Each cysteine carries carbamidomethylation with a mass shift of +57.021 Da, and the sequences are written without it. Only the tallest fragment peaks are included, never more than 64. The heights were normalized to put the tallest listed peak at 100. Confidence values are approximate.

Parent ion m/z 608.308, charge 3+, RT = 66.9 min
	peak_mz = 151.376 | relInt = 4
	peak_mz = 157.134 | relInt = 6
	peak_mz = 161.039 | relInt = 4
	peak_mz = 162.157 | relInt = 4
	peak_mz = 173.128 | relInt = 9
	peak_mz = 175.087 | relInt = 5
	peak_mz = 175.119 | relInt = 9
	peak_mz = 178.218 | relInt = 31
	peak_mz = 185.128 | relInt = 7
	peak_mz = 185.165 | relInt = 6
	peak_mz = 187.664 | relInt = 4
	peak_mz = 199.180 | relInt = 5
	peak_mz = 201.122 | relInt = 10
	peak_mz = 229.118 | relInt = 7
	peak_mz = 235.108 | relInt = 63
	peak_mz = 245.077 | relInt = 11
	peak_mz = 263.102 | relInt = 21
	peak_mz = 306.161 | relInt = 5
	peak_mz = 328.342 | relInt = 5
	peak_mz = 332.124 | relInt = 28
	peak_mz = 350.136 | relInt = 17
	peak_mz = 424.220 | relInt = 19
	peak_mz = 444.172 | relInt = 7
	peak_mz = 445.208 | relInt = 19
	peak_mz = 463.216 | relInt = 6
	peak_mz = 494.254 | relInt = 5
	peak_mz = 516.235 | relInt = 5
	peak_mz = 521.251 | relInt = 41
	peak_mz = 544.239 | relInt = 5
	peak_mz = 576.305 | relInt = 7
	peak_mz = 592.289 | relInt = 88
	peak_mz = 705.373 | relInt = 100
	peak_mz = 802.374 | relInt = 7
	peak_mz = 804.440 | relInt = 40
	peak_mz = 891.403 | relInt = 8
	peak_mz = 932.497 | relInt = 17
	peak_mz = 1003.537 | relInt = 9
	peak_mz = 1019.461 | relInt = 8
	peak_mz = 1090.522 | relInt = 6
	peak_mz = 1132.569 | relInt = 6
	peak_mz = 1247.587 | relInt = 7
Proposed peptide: DFSILDEAQVLASQMR (99%)
Formula: C78H127N21O27S
Calculated mass: 1821.8931 Da
Intensity explained: 84%
Backbone bonds with an ion: 13 of 15
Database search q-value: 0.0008
Protein: VWFA and cache domain-containing protein 1 (CACHD1, Q5VU97)
Organism: Homo sapiens
Cleavage: one end was not made by the enzyme
Assigned peaks: 157.13 is int LA-CO, 173.13 is int SI-CO, 175.12 is y1, 185.13 is int LA, 201.12 is int SI, 229.12 is int LD, 235.11 is a2, 245.08 is int DE, 263.10 is b2, 306.16 is y2, 332.12 is b3-H2O, 350.14 is b3, 444.17 is int DEAQ, 445.21 is b4-H2O, 463.22 is b4, 521.25 is y4, 576.31 is b5, 592.29 is y5, 705.37 is y6, 802.37 is b7-H2O, 804.44 is y7, 891.40 is b8, 932.50 is y8, 1003.54 is y9, 1019.46 is b9, 1132.57 is y10, 1247.59 is y11

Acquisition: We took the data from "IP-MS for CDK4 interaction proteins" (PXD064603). Origin (species): Homo sapiens. The sample: strain: HEK-293T; material: cells; genotype: Flag empty vector; treatment: anti-Flag immunoprecipitation; time: 48 h after transfection; extract: Flag M2-agarose pull-down, SDS-PAGE. Peptides were generated by digestion with trypsin. Fragmentation: HCD; instrument: Orbitrap Fusion Lumos.